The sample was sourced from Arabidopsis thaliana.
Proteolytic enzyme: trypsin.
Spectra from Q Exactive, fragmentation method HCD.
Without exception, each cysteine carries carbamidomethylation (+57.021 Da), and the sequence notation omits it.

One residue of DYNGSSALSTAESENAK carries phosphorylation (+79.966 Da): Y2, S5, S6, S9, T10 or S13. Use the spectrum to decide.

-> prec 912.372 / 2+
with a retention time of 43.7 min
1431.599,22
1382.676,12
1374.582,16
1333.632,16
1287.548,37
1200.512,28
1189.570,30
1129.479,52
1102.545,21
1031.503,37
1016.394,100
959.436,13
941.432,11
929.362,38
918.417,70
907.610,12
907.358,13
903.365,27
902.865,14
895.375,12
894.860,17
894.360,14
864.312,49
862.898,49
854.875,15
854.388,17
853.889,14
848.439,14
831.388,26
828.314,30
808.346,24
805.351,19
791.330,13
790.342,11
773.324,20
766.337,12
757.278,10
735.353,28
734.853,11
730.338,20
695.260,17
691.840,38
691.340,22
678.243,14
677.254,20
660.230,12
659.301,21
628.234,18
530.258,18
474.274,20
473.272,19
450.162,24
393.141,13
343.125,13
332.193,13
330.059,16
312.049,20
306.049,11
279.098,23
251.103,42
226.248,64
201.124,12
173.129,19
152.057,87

y5 at 628.234, y6 at 757.278 and y7 at 828.314 can be matched with the modification on S13, but not with it on T10. When tested against y5 at 628.234, y7 at 828.314 and y8 at 929.362, the placement at S13 holds and the placement at S9 does not. Checked against y8 at 929.362, y9 at 1016.394 and y10 at 1129.479: S13 fits, no fit for S6. It is on S13, making the peptide DYNGSSALSTAES[Phospho]ENAK.

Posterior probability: 0.99
Labelled peaks: 332.193 y3 +NAK | 628.234 y5 +S[Phospho]E | 757.278 y6 +E | 828.314 y7 +A | 929.362 y8 +T | 1016.394 y9 +S | 1129.479 y10 +L | 1200.512 y11 +A | 1287.548 y12 +S | 1374.582 y13 +S | 1431.599 y14 +G | 773.324 y15^2 +N | 279.098 b2 +DY | 393.141 b3 +N | 450.162 b4 +G | 695.260 b7 +SSA | 808.346 b8 +L | 895.375 b9 +S | 201.124 y2-NH3 | 530.258 y5-H3PO4 | 659.301 y6-H3PO4 | 730.338 y7-H3PO4 | 831.388 y8-H3PO4 | 918.417 y9-H3PO4 | 1031.503 y10-H3PO4 | 1102.545 y11-H3PO4 | 1189.570 y12-H3PO4 | 1333.632 y14-H3PO4 | 677.254 b7-H2O | 678.243 b7-NH3 | 790.342 b8-H2O | 251.103 a2 | 903.365 p-H2O^2